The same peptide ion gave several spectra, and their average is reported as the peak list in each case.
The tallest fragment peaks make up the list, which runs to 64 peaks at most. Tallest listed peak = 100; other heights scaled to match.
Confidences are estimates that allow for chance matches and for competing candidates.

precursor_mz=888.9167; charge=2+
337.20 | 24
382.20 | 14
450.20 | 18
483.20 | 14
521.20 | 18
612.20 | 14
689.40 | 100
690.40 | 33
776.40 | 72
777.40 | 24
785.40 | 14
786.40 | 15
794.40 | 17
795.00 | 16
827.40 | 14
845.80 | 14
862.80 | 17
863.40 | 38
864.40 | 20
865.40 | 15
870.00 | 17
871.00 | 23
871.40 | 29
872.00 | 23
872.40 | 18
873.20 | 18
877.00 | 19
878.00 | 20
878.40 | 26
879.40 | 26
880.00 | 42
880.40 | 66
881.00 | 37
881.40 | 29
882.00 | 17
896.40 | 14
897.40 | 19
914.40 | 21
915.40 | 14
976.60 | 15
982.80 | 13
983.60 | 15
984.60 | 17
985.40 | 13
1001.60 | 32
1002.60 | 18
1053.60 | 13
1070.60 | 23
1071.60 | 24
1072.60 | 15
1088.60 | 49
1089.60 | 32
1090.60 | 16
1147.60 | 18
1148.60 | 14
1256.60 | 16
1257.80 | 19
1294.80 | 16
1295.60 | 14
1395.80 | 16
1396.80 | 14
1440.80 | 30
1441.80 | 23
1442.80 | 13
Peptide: YFATFGNLSSPAAIM(ox)GN
Conf.: 99%
Modified residues: oxidation on M15; Calculated mass: 1775.8189 Da; Cleavages seen: 11 of 16; Stretches of unproven order: Y1-A3, P11-A12, M15-N17
Identified fragments: 689.40 is y7, 776.40 is y8, 880.40 is precursor-H2O^2, 1088.60 is b10, 863.40 is y9, 690.40 is y7 isotope, 1001.60 is b9, 1089.60 is b10 isotope, 1440.80 is b14, 337.20 is y3, 1071.60 is b10-NH3, 777.40 is y8 isotope, 1070.60 is b10-H2O, 1441.80 is b14 isotope, 914.40 is b8, 864.40 is y9 isotope, 897.40 is b8-NH3, 450.20 is y4, 1002.60 is b9 isotope, 1147.60 is y12, 521.20 is y5, 984.60 is b9-NH3, 1256.60 is b12, 1294.80 is y13, 1395.80 is y14, 1090.60 is y11, 983.60 is b9-H2O, 976.60 is y10, 1148.60 is y12 isotope, 915.40 is b8 isotope, 382.20 is b3, 896.40 is b8-H2O, 1396.80 is y14 isotope, 483.20 is b4, 985.40 is b9-NH3 isotope

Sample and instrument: The sample derives from Danio rerio. Fragmented by CID. Fragment m/z values are accurate only to about 0.5.